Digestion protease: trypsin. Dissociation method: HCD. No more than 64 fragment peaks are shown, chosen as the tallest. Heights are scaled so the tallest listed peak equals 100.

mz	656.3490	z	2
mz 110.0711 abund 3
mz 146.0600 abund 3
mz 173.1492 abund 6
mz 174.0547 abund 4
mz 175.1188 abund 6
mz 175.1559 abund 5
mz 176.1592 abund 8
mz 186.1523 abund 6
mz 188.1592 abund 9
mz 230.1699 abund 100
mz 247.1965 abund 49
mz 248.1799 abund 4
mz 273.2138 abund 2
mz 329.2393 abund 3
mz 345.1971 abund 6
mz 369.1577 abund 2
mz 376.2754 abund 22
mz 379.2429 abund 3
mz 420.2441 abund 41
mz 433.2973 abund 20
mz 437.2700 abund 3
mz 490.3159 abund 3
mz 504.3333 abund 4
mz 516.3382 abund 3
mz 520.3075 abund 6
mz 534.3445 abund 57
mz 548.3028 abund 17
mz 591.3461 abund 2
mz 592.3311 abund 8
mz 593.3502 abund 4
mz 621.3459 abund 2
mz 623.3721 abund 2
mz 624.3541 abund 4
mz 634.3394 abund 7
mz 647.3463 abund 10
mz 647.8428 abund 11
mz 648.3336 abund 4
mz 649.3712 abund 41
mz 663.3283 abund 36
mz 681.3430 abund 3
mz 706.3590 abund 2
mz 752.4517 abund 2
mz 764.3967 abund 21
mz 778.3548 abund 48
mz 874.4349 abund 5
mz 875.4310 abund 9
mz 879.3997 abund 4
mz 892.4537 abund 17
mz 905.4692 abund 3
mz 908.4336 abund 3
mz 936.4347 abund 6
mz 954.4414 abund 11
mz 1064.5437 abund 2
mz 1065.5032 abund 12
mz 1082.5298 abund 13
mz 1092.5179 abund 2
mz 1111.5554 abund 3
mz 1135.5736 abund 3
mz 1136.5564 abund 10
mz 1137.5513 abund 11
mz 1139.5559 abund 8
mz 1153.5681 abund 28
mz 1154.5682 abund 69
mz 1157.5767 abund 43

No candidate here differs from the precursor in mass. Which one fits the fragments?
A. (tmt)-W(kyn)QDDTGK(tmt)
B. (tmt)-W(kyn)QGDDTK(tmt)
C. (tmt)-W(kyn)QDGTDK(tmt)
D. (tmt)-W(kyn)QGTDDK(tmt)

A, that is, (tmt)-W(kyn)QDDTGK(tmt).

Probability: 0.90
Matched peaks: y1 376.2754, y2 433.2973, y3 534.3445, y4 649.3712, y5 764.3967, y6 892.4537, b1 420.2441, b2 548.3028, b3 663.3283, b4 778.3548, b5 879.3997, y3-H2O 516.3382, y6-NH3 875.4310, a2 520.3075, p-H2O(2+) 647.3463, p-NH3(2+) 647.8428, tag ion 230.1699